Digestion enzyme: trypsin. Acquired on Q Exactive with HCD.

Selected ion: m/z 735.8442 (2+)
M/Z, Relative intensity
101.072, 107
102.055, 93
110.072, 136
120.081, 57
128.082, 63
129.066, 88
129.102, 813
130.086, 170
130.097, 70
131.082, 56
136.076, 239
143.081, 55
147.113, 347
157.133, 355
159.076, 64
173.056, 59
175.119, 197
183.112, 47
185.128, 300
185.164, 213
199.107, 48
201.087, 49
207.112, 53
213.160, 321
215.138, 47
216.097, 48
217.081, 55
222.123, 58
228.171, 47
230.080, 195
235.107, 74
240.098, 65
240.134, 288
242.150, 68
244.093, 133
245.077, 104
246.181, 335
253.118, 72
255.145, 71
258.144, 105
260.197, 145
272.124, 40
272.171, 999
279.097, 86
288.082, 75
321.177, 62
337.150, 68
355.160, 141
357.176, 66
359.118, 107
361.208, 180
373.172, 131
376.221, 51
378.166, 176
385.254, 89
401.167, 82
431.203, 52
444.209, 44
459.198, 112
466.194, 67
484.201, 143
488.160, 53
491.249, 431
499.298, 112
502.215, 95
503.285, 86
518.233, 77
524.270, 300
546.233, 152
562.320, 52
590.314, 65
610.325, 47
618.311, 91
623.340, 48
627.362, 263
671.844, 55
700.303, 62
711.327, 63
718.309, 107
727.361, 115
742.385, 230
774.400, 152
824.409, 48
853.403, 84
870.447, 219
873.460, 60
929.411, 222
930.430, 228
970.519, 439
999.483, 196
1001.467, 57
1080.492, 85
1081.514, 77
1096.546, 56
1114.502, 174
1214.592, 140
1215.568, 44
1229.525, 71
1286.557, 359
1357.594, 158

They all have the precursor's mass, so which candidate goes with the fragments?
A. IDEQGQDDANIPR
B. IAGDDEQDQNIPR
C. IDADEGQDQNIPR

Result: B, IAGDDEQDQNIPR. Matched b and y ions stand at 5 for A, 15 for B and 8 for C.

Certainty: 0.99
Fragment assignments: 101.07 (imm. Q) | 102.06 (imm. E) | 157.13 (a2) | 175.12 (y1) | 185.13 (b2) | 242.15 (b3) | 244.09 (internal AGD) | 255.15 (y2-NH3) | 272.17 (y2) | 288.08 (internal GDD) | 357.18 (b4) | 359.12 (internal AGDD) | 385.25 (y3) | 488.16 (internal DDEQ) | 499.30 (y4) | 610.33 (y5-NH3) | 627.36 (y5) | 742.39 (y6) | 870.45 (y7) | 999.48 (y8) | 1114.50 (y9) | 1229.53 (y10) | 1286.56 (y11) | 1357.59 (y12)